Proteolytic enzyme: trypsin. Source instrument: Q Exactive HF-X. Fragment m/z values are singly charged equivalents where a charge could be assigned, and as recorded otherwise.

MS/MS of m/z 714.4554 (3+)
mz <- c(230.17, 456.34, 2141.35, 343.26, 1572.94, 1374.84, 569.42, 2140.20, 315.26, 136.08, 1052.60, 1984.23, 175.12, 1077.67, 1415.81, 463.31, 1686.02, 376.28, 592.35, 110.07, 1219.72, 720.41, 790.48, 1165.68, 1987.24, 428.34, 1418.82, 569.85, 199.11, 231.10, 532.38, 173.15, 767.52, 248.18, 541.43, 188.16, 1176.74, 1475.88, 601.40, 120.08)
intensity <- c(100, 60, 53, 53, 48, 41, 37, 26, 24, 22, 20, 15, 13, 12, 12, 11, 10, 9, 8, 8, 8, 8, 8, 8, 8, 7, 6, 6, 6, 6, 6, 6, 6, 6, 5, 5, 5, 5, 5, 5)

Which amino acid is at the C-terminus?
K (lysine).

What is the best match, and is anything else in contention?
(+229.16)-LLLPTPTVK(+229.16)QESK(+229.16) - almost certain

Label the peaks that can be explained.
230.17	intact tag
456.34	b2
2141.35	prec
343.26	b1
1572.94	y10
1374.84	y8
569.42	b3
315.26	a1
1077.67	y5
463.31	y2
1686.02	y11
376.28	y1
592.35	y3
720.41	y4
428.34	a2
199.11	int PT
767.52	b5
541.43	a3
1176.74	y6
1475.88	y9